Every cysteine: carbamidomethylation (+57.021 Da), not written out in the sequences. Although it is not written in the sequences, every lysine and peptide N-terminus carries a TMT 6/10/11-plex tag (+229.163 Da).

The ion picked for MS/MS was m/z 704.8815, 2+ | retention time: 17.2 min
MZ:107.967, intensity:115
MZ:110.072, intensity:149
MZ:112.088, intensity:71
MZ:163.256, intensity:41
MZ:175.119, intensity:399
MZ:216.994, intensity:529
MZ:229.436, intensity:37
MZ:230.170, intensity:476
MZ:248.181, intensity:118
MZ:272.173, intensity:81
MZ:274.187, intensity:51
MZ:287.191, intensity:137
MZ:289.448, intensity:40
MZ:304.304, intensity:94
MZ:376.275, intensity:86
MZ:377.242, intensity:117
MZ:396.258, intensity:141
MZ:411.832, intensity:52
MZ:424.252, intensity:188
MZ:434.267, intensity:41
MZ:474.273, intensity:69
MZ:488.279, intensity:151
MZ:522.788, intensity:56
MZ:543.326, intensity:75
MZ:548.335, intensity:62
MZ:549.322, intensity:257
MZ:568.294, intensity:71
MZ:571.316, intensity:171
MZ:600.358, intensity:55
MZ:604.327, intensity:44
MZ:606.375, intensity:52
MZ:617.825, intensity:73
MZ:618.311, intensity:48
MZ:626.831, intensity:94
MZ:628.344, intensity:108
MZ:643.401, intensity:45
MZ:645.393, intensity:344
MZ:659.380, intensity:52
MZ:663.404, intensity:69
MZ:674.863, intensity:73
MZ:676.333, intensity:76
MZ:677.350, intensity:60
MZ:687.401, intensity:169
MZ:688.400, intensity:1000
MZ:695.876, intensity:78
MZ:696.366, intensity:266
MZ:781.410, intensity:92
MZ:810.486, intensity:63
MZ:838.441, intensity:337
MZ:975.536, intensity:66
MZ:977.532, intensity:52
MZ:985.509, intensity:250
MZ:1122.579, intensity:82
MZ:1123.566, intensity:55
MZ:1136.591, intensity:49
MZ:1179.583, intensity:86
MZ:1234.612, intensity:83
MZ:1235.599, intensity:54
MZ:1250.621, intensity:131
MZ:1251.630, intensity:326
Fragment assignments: 175.119 y_1, 274.187 y_2, 781.410 y_6, 838.441 y_7, 985.509 y_8, 1122.579 y_9, 287.191 b_1, 424.252 b_2, 571.316 b_3, 628.344 b_4, 975.536 b_7, 488.279 b_7^2+, 568.294 b_8^2+, 1234.612 b_9, 617.825 b_9^2+, 396.258 a_2, 543.326 a_3, 695.876 parent-H2O^2+, 696.366 parent-NH3^2+, 110.072 imm(H), 112.088 imm(R-NH3), 230.170 tag ion
Candidate: GHFGPIHCVR
Confidence: secure
PTMs: only the fixed ones
Molecular formula: C60[13C]4H98N19[15N]O14S
Theoretical neutral mass: 1407.7397 Da
Error: +6.2 ppm
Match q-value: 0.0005
From protein: Serine-threonine kinase receptor-associated protein (Strap, Q5XIG8)
Residues: 263-272
Taxon: Rattus norvegicus

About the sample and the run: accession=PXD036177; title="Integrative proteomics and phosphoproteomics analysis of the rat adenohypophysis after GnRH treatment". Sample origin: Rattus norvegicus. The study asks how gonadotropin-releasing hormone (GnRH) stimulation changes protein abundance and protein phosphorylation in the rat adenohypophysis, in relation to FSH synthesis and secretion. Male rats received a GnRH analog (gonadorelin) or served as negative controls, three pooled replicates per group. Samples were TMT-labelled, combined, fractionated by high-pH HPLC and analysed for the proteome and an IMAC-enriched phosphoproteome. The sample: material: adenohypophysis; multiplexed conditions: negative control and GnRH (gonadorelin) treated. Proteins were cut into peptides with trypsin. Instrument: Q Exactive HF (fragmentation by HCD).